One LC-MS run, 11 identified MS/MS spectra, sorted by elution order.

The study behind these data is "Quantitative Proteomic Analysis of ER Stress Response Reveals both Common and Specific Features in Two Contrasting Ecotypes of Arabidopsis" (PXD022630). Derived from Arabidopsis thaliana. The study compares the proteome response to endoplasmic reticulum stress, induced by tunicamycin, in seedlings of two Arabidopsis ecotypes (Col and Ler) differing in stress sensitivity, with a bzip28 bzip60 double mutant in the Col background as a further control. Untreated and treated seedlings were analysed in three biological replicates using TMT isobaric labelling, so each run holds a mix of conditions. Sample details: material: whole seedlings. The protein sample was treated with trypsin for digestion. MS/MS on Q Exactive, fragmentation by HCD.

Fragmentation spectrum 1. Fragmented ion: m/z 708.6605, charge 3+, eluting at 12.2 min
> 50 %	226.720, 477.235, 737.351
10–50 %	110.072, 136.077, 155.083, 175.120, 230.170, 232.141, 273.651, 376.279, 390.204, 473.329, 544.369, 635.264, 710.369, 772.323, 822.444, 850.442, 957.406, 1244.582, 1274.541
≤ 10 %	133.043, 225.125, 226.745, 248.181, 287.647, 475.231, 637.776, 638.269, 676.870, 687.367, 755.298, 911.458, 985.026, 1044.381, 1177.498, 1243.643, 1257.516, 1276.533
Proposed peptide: [TMT6plex]-C[Carbamidomethyl]SPYIPGYGQHC[Carbamidomethyl]QDGR
Assignment confidence: 0.90
Elemental formula: C87[13C]4H135N26[15N]O28S2; Monoisotopic mass: 2122.9516 Da; Measured neutral mass: 2122.960 Da; Residues whose order the peaks leave open: P3-Y4, G7-Y8, G9-Q10, Q13-D14
Annotation: imm(H) at 110.072, imm(C(cam)) at 133.043, imm(Y) at 136.077, int(PG) at 155.083, y1 at 175.120, tag ion at 230.170, y2 at 232.141, b1 at 390.204, y4 at 475.231, b2 at 477.235, y5 at 635.264, y11++ at 637.776, y11++ 13C at 638.269, b4 at 737.351, y6-NH3 at 755.298, y6 at 772.323, a5 at 822.444, b5 at 850.442, y8 at 957.406, y10 at 1177.498, y11-NH3 at 1257.516, y11 at 1274.541

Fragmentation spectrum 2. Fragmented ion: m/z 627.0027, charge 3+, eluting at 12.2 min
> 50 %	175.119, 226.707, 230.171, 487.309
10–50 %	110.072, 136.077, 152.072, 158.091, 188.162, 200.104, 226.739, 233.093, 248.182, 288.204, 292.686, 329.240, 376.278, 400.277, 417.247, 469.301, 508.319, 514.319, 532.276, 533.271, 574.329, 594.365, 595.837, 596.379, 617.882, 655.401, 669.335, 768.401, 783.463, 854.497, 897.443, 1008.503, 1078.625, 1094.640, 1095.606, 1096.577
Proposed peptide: [TMT6plex]-VASPAQAQEVHDELR
Assignment confidence: 0.90
Elemental formula: C77[13C]4H132N23[15N]O27; Monoisotopic mass: 1877.9798 Da; Protein match: Triosephosphate isomerase, cytosolic (CTIMC, P48491); Residues: 176-190; Measured neutral mass: 1877.986 Da; Residues whose order the peaks leave open: P4-A5
Annotation: imm(H) at 110.072, y1-NH3 at 158.091, y1 at 175.119, int(AQ) at 200.104, tag ion at 230.171, y2 at 288.204, b1 at 329.240, b2 at 400.277, y3 at 417.247, b3-H2O at 469.301, b3 at 487.309, y4 at 532.276, b5 at 655.401, y5 at 669.335, y6 at 768.401, b6 at 783.463, b7 at 854.497, y7 at 897.443

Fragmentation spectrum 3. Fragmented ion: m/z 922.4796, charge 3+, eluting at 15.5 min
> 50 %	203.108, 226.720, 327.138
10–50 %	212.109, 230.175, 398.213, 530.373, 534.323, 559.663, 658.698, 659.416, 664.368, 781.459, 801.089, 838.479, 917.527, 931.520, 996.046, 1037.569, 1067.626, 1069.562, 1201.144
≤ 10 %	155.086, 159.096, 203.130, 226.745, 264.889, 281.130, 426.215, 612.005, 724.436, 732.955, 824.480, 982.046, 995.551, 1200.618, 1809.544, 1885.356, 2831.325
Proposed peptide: [TMT6plex]-K[TMT6plex]K[TMT6plex]DEEEDNWEM[Oxidation]PGGDVPS
Assignment confidence: 0.90
Elemental formula: C110[13C]12H188N25[15N]3O42S; Monoisotopic mass: 2764.3470 Da; Measured neutral mass: 2764.417 Da; Residues whose order the peaks leave open: K1-D3, E6-D7, P12-V16, P17-S18
Annotation: imm(W) at 159.096, y2 at 203.108, int(PGG) at 212.109, tag ion at 230.175, int(PGGD) at 327.138, int(PGGDV) at 426.215, b3++ at 530.373, b5++ at 659.416, b7++ at 781.459, b8++ at 838.479, b9++ at 931.520, b10++ at 996.046, b11++ at 1069.562

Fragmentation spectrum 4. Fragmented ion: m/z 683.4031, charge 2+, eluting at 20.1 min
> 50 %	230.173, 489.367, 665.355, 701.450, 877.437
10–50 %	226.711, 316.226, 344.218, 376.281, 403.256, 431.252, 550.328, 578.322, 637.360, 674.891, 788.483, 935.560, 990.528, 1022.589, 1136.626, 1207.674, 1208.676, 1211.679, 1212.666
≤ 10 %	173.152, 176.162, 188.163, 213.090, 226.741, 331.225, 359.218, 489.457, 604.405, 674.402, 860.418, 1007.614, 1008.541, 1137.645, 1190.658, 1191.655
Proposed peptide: [TMT6plex]-NSFSPDLK[TMT6plex]
Assignment confidence: 0.99
Elemental formula: C56[13C]8H102N12[15N]2O18; Monoisotopic mass: 1364.7706 Da; Measured neutral mass: 1364.792 Da; Residues whose order the peaks leave open: P5-D6
Annotation: int(PD) at 213.090, tag ion at 230.173, a1 at 316.226, b1 at 344.218, y1 at 376.281, a2 at 403.256, b2 at 431.252, y2 at 489.367, a3 at 550.328, b3 at 578.322, a4 at 637.360, b4 at 665.355, p-H2O++ at 674.402, p-NH3++ at 674.891, y4 at 701.450, y5 at 788.483, b6-NH3 at 860.418, b6 at 877.437, y6 at 935.560, b7 at 990.528, y7 at 1022.589

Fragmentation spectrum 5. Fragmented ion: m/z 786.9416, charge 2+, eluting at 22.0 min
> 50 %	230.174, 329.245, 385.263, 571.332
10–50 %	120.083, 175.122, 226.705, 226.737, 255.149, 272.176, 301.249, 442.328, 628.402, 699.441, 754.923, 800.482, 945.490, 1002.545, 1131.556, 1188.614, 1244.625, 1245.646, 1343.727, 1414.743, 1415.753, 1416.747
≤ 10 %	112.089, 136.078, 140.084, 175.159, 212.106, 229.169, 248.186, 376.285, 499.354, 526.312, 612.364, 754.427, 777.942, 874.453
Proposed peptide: [TMT6plex]-VLGEATSDADLPR
Assignment confidence: 0.99
Elemental formula: C64[13C]4H114N17[15N]O24; Monoisotopic mass: 1571.8358 Da; Measured neutral mass: 1571.869 Da; Residues whose order the peaks leave open: S7-D8, A9-D10
Annotation: imm(R-NH3) at 112.089, y1 at 175.122, tag ion at 230.174, y2-NH3 at 255.149, y2 at 272.176, a1 at 301.249, b1 at 329.245, y3 at 385.263, b2 at 442.328, b3 at 499.354, y5 at 571.332, b4 at 628.402, b5 at 699.441, p-H2O++ at 777.942, b6 at 800.482, y8 at 874.453, y9 at 945.490, b8 at 1002.545, y11 at 1131.556, b10 at 1188.614, y12 at 1244.625, y12 13C at 1245.646

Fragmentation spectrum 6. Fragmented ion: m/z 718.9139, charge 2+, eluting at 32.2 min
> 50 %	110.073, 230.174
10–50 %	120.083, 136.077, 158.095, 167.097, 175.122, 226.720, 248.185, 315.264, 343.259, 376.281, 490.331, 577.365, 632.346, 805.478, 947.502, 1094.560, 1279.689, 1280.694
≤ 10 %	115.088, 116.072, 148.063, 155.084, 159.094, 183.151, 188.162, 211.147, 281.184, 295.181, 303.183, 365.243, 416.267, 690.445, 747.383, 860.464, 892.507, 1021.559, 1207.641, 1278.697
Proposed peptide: [TMT6plex]-IFSLDSEQLR
Assignment confidence: 0.99
Elemental formula: C61[13C]4H106N15[15N]O20; Monoisotopic mass: 1435.7874 Da; Measured neutral mass: 1435.813 Da; Residues whose order the peaks leave open: Q8-L9
Annotation: imm(F) at 120.083, y1-NH3 at 158.095, y1 at 175.122, tag ion at 230.174, a1 at 315.264, b1 at 343.259, y3 at 416.267, b2 at 490.331, b3 at 577.365, y5 at 632.346, b4 at 690.445, y6 at 747.383, b5 at 805.478, y7 at 860.464, b6 at 892.507, y8 at 947.502, b7 at 1021.559, y9 at 1094.560

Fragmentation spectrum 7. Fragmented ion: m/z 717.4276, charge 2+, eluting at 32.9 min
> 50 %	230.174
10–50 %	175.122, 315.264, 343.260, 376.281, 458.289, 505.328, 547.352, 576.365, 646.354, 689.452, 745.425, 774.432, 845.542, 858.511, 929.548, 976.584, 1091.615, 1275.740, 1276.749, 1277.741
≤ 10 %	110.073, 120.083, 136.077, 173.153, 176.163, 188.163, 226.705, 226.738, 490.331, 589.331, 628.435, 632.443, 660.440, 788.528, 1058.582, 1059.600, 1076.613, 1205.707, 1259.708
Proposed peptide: [TMT6plex]-IDMGVLAEK[TMT6plex]
Assignment confidence: 0.90
Elemental formula: C58[13C]8H114N12[15N]2O18S; Monoisotopic mass: 1432.8365 Da; Protein match: Eukaryotic translation initiation factor 3 subunit E (TIF3E1, Q9C5Z3); Residues: 360-368; Measured neutral mass: 1432.841 Da; Residues whose order the peaks leave open: none
Annotation: tag ion at 230.174, a1 at 315.264, b1 at 343.260, y1 at 376.281, b2 at 458.289, y2 at 505.328, y3 at 576.365, b3 at 589.331, b4 at 646.354, y4 at 689.452, b5 at 745.425, y5 at 788.528, y6 at 845.542, b6 at 858.511, b7 at 929.548, y7 at 976.584, y8 at 1091.615

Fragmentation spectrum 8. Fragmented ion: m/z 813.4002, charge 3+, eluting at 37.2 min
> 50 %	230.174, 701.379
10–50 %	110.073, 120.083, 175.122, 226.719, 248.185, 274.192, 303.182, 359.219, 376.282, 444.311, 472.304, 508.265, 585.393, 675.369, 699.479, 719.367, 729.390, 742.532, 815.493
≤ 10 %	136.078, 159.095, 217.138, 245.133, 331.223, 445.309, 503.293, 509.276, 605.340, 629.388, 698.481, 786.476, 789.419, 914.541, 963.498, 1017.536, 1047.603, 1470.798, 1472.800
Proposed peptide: [TMT6plex]-YDPNPFAEEEEVNPFANAR
Assignment confidence: 0.90
Elemental formula: C106[13C]4H157N26[15N]O36; Monoisotopic mass: 2437.1389 Da; Measured neutral mass: 2437.179 Da; Residues whose order the peaks leave open: Y1-D2, P5-F6, A7-E10, E11-V12, P14-A18
Annotation: imm(F) at 120.083, imm(Y) at 136.078, y1 at 175.122, tag ion at 230.174, b2 at 508.265, y9++ at 509.276, b3 at 605.340, y6 at 675.369, b4-H2O at 701.379, b4 at 719.367, y7 at 789.419, b6 at 963.498, y9 at 1017.536

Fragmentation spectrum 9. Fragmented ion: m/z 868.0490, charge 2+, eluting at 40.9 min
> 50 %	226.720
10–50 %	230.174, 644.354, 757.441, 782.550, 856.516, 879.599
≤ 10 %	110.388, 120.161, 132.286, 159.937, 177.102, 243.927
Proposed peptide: [TMT6plex]-IADDLVPPPVLK[TMT6plex]
Assignment confidence: 0.90
Elemental formula: C76[13C]8H141N15[15N]2O21; Monoisotopic mass: 1734.0697 Da; Measured neutral mass: 1734.083 Da; Residues whose order the peaks leave open: I1-D4, P8-K12
Annotation: tag ion at 230.174, b4 at 644.354, b5 at 757.441, y5 at 782.550, b6 at 856.516, y6 at 879.599

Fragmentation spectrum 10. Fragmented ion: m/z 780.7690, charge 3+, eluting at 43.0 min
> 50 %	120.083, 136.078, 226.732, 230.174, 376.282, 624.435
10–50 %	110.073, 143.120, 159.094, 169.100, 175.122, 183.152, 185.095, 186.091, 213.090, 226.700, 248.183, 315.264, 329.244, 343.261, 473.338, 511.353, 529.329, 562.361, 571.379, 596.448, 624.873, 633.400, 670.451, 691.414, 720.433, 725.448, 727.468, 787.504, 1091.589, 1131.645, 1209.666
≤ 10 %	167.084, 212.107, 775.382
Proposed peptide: [TMT6plex]-IPALYQTDPSGTFSAWK[TMT6plex]
Assignment confidence: 0.99
Elemental formula: C104[13C]8H168N22[15N]2O30; Monoisotopic mass: 2339.2567 Da; Protein match: Proteasome subunit alpha type-7-A (PAD1, P30186); Residues: 143-159; Measured neutral mass: 2339.285 Da; Residues whose order the peaks leave open: P2-A3, Q6-D8, P9-F13
Annotation: imm(F) at 120.083, imm(Y) at 136.078, imm(W) at 159.094, int(PS-H2O) at 167.084, int(PA) at 169.100, int(PS) at 185.095, int(DP) at 213.090, tag ion at 230.174, a1 at 315.264, b1 at 343.261, y1 at 376.282, b3 at 511.353, y2 at 562.361, a4 at 596.448, b4 at 624.435, y3 at 633.400, y4 at 720.433, b5 at 787.504, b8 at 1131.645, y9 at 1209.666

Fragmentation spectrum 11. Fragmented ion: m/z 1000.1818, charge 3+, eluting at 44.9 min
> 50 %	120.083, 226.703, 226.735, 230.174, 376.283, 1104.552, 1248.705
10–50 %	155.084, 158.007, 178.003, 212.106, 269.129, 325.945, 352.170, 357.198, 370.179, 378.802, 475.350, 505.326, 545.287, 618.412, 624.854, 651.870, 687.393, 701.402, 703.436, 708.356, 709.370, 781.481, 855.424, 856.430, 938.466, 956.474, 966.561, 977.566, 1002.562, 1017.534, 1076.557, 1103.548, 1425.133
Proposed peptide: [TMT6plex]-EGEYFTFPGGGTMFPGGAGQYIEK[TMT6plex]
Assignment confidence: 0.90
Elemental formula: C133[13C]8H202N28[15N]2O40S; Monoisotopic mass: 2997.4624 Da; Measured neutral mass: 2997.524 Da; Residues whose order the peaks leave open: E1-E3, P8-F14, P15-A18, G19-Q20
Annotation: imm(F) at 120.083, int(PG) at 155.084, int(PGG) at 212.106, tag ion at 230.174, int(PGGG) at 269.129, int(PGGGT) at 370.179, y1 at 376.283, y2 at 505.326, b3 at 545.287, y3 at 618.412, y10++ at 624.854, b4 at 708.356, y4 at 781.481, b5 at 855.424, b6-H2O at 938.466, b6 at 956.474, y6 at 966.561, b7 at 1103.548, y10 at 1248.705